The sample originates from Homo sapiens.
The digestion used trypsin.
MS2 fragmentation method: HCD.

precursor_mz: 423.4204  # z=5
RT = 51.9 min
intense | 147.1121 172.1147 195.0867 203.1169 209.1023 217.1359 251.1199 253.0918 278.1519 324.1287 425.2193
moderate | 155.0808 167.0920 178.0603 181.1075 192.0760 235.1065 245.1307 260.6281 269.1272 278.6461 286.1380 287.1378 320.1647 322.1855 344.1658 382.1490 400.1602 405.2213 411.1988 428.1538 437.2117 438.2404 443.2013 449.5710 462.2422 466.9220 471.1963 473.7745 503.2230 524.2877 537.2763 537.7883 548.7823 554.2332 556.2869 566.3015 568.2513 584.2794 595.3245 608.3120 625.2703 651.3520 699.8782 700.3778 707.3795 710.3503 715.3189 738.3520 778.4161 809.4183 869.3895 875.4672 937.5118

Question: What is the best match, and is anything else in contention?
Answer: MIAHDFPGIGHKVDAVFMK
P(correct): 0.99

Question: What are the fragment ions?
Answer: 425.2193 y3 | 278.1519 y2 | 147.1121 y1 | 217.1359 a2 | 324.1287 int AHD | 437.2117 int IAHD | 471.1963 int AHDF | 715.3189 b6 | 809.4183 y7 | 566.3015 y10^2 | 651.3520 y12^2 | 568.2513 b5 | 937.5118 y8 | 710.3503 y6 | 524.2877 y4 | 400.1602 int HDF | 595.3245 y5 | 322.1855 int IAH | 537.7883 y9^2 | 286.1380 int VDA | 700.3778 y13^2+i | 869.3895 b8 | 245.1307 b2 | 462.2422 int PGIGH | 466.9220 y13^3 | 699.8782 y13^2

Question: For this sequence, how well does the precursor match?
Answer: That is an error of +0.4 ppm, since the calculated m/z is 423.4203.

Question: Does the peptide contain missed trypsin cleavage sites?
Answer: It contains 1, located after K12.